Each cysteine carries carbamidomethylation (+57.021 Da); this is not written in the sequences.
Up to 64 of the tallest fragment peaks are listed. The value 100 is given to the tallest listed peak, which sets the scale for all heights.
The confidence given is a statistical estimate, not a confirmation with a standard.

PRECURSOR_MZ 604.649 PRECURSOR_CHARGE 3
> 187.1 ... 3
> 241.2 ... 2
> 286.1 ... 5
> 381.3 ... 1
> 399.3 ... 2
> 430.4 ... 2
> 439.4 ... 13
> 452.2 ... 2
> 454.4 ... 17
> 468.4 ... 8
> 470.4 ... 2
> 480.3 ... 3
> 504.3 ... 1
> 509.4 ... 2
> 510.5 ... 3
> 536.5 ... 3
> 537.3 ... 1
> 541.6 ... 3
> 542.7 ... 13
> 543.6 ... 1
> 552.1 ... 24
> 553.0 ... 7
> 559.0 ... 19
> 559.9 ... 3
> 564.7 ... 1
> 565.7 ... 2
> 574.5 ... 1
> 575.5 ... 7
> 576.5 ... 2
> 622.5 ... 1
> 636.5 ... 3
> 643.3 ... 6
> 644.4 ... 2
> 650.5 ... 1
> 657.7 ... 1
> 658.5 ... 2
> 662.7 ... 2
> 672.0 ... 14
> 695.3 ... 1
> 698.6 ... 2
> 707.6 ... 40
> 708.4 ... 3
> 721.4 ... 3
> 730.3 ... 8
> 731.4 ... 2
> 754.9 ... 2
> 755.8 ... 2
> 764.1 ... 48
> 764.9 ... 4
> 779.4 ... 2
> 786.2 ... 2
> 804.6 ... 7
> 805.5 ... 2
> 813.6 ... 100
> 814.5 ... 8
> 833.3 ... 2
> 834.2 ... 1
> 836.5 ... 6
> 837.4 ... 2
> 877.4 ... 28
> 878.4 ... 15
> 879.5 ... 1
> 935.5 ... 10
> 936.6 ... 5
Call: SVVLAATHGVFSYGFEK
Confidence: very strong
Modifications: none
Elemental formula: C85H126N20O24
Share of listed intensity explained: 69%
Cleavages seen: 11 of 16
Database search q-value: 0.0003
Organism: Mesomycoplasma hyopneumoniae
Ion assignments:
> 187.1 ... 3 (b2)
> 241.2 ... 2 (?)
> 286.1 ... 5 (b3)
> 381.3 ... 1 (?)
> 399.3 ... 2 (b4)
> 430.4 ... 2 (?)
> 439.4 ... 13 (y7 2+)
> 452.2 ... 2 (?)
> 454.4 ... 17 (?)
> 468.4 ... 8 (b10 2+)
> 470.4 ... 2 (?)
> 480.3 ... 3 (y4)
> 504.3 ... 1 (?)
> 509.4 ... 2 (?)
> 510.5 ... 3 (?)
> 536.5 ... 3 (?)
> 537.3 ... 1 (?)
> 541.6 ... 3 (?)
> 542.7 ... 13 (y15 3+)
> 543.6 ... 1 (?)
> 552.1 ... 24 (?)
> 553.0 ... 7 (?)
> 559.0 ... 19 (?)
> 559.9 ... 3 (?)
> 564.7 ... 1 (?)
> 565.7 ... 2 (?)
> 574.5 ... 1 (?)
> 575.5 ... 7 (?)
> 576.5 ... 2 (?)
> 622.5 ... 1 (?)
> 636.5 ... 3 (y11 2+)
> 643.3 ... 6 (y5)
> 644.4 ... 2 (y5 iso1)
> 650.5 ... 1 (?)
> 657.7 ... 1 (?)
> 658.5 ... 2 (?)
> 662.7 ... 2 (?)
> 672.0 ... 14 (y12 2+)
> 695.3 ... 1 (?)
> 698.6 ... 2 (?)
> 707.6 ... 40 (y13 2+)
> 708.4 ... 3 (?)
> 721.4 ... 3 (?)
> 730.3 ... 8 (y6)
> 731.4 ... 2 (y6 iso1)
> 754.9 ... 2 (y14-H2O 2+)
> 755.8 ... 2 (?)
> 764.1 ... 48 (y14 2+)
> 764.9 ... 4 (?)
> 779.4 ... 2 (?)
> 786.2 ... 2 (?)
> 804.6 ... 7 (?)
> 805.5 ... 2 (?)
> 813.6 ... 100 (y15 2+)
> 814.5 ... 8 (?)
> 833.3 ... 2 (b16 2+)
> 834.2 ... 1 (?)
> 836.5 ... 6 (b9)
> 837.4 ... 2 (b9 iso1)
> 877.4 ... 28 (y7)
> 878.4 ... 15 (y7 iso1)
> 879.5 ... 1 (?)
> 935.5 ... 10 (b10)
> 936.6 ... 5 (b10 iso1)

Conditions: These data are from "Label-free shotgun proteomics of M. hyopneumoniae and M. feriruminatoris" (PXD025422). The study covers Mesomycoplasma hyopneumoniae 232 and Mycoplasma feriruminatoris. The digestion used trypsin. Run on LTQ Orbitrap Velos, fragmented with CID. Fragments were measured at unit resolution, so match them within 0.5 m/z.